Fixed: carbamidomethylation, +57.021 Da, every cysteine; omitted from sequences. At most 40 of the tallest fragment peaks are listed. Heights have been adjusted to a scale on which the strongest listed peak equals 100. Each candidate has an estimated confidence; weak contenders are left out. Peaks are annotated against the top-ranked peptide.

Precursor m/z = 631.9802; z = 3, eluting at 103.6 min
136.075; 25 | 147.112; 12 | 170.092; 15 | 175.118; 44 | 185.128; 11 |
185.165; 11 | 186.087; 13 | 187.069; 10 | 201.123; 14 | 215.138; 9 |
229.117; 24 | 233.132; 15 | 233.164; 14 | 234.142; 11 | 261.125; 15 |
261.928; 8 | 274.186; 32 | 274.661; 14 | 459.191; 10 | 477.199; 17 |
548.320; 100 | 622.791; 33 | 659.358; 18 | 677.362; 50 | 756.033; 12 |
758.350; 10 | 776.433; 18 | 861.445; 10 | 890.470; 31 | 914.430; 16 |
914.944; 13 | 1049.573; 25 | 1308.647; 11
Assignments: {"175.118": "y1", "548.320": "y4", "274.661": "y4++", "677.362": "y5", "776.433": "y6", "890.470": "y7", "261.125": "b2", "477.199": "b4", "659.358": "y5-H2O", "459.191": "b4-H2O", "758.350": "b7-H2O", "233.132": "a2", "187.069": "GE internal", "201.123": "LS internal", "229.117": "EV internal", "136.075": "imm Y"}
Assignment: M[+15.9949]LSEIGEVENVEPYIR
Chance of being right: 90%
Modifications: oxidation on M1 | Formula: C82H132N20O29S | Error: -0.1 ppm | Explained intensity: 62% | Bonds covered: 7 of 15 | From protein: Citrate synthase (BATR1942_12355, A0ABM5LZZ4) | Position in protein: 228-243 | Organism: Bacillus atrophaeus | Precursor neutral mass: 1892.919 Da | Order not shown by the fragments: M1-L2, S3-E4, I5-E9, P13-I15

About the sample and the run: In terms of species, the sample is from Bacillus atrophaeus ATCC 9372. The sample: strain: ATCC 9372; material: spores; extract: SDS-PAGE single band, trypsin digest. The peptides result from digestion with trypsin. The experiment used Q Exactive HF as its mass spectrometer.